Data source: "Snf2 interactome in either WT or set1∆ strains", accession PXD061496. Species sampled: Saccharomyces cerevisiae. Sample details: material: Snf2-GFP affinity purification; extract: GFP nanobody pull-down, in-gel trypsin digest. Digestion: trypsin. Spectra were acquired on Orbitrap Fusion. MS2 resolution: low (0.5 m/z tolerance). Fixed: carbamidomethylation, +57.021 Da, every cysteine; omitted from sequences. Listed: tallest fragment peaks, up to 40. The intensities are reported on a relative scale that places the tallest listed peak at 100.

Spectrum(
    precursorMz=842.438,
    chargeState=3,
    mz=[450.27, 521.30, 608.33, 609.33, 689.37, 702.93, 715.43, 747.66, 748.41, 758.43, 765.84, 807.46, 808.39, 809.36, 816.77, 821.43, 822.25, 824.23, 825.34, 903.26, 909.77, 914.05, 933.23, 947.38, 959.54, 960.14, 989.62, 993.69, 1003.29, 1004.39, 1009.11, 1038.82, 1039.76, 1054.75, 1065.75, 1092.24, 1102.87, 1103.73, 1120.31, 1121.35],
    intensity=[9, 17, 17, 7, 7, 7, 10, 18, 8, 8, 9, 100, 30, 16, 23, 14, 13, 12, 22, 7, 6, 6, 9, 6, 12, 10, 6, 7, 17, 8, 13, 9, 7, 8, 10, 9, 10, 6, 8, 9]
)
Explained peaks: 450.27 is y3 +QFR; 521.30 is y4 +A; 608.33 is y5 +S; 909.77 is y17^2+; 807.46 is b8; 702.93 is b14^2+; 903.26 is b18^2+; 959.54 is b19^2+ +L; 1003.29 is b20^2+ +S; 1038.82 is b21^2+ +A; 1102.87 is b22^2+ +Q; 609.33 is y5 13C; 808.39 is b8 13C
Plausible peptides:
1) GEHISAIVPGQSIS(fo)GTLELSAQFR: 0.15
2) GEHISAIVPGQS(fo)ISGTLELSAQFR: 0.15
3) another sequence or form: 0.70
Positional isomers that this scan does not fully resolve.
Precursor neutral mass: 2524.292 Da